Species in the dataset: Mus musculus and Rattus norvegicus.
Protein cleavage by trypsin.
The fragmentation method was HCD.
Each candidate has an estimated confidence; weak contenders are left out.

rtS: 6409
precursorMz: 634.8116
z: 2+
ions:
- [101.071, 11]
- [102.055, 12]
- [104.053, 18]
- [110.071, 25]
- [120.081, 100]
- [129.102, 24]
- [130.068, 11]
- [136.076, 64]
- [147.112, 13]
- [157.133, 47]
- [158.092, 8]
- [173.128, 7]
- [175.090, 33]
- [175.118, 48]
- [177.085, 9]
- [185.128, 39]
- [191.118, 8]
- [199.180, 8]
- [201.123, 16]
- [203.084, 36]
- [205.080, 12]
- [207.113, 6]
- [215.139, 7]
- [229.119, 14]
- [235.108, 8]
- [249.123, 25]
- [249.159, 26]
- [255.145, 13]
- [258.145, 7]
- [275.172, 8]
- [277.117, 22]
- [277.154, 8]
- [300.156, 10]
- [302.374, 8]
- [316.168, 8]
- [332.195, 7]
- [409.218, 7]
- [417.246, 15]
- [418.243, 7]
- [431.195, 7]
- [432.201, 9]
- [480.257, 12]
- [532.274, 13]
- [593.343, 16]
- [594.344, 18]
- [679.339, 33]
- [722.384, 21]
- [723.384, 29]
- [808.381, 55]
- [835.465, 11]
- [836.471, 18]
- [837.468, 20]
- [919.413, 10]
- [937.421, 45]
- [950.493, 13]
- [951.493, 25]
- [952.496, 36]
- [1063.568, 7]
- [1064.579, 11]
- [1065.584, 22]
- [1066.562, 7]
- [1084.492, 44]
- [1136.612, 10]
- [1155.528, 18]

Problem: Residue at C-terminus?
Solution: Arginine, i.e. R.

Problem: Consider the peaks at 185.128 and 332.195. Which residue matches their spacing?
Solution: They sit 147.067 apart, and that matches phenylalanine (F) (residue mass 147.068).

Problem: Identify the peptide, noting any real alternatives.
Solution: LAFEEFDLER
ID confidence: confident, 99%

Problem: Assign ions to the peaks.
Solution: 102.06 is immonium E; 120.08 is immonium F; 157.13 is a2+; 158.09 is y1-NH3+; 175.12 is y1+; 185.13 is b2+; 332.20 is b3+; 417.25 is y3+; 418.24 is y3+ M+1; 532.27 is y4+; 679.34 is y5+; 808.38 is y6+; 919.41 is y7-H2O+; 937.42 is y7+; 1084.49 is y8+; 1155.53 is y9+
Probably mixed in: MALDIEIAAYR, charge 2, m/z 633.33; its peaks: 203.08 is b2+; 316.17 is b3+; 409.22 is y3+; 431.20 is b4+; 480.26 is y4+; 593.34 is y5+; 722.38 is y6+; 835.47 is y7+; 950.49 is y8+; 1063.57 is y9+